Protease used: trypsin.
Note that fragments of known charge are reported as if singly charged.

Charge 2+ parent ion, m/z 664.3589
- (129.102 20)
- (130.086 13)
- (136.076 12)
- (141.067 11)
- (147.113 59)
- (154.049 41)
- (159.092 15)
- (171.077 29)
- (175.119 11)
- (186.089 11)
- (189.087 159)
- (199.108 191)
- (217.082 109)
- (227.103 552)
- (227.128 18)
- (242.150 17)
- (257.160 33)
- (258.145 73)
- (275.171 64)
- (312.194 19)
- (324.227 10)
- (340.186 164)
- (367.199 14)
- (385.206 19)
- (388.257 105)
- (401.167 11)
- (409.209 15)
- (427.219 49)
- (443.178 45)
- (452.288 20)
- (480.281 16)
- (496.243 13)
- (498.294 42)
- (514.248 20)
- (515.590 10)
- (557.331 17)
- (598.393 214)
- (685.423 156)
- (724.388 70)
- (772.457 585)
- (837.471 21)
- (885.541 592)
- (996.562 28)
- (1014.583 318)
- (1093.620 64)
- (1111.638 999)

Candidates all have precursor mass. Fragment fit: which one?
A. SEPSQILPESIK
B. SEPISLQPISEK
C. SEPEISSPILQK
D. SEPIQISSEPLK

Answer: C, SEPEISSPILQK. Match counts for b and y ions: 5 for A, 6 for B, 11 for C and 5 for D.

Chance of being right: 0.99
Fragment ions: {"y1-H2O": 129.10, "y1-NH3": 130.09, "y1": 147.11, "a2": 189.09, "internal-EP-CO": 199.11, "b2": 217.08, "internal-EP": 227.10, "internal-LQ": 242.15, "y2-H2O": 257.16, "y2-NH3": 258.15, "y2": 275.17, "internal-PIL": 324.23, "internal-PEI": 340.19, "internal-ISSP": 385.21, "y3": 388.26, "internal-PEIS": 427.22, "b4": 443.18, "internal-PILQ": 452.29, "internal-PEISS": 514.25, "y5": 598.39, "y6": 685.42, "y7": 772.46, "y8": 885.54, "y9": 1014.58, "y10-H2O": 1093.62, "y10": 1111.64}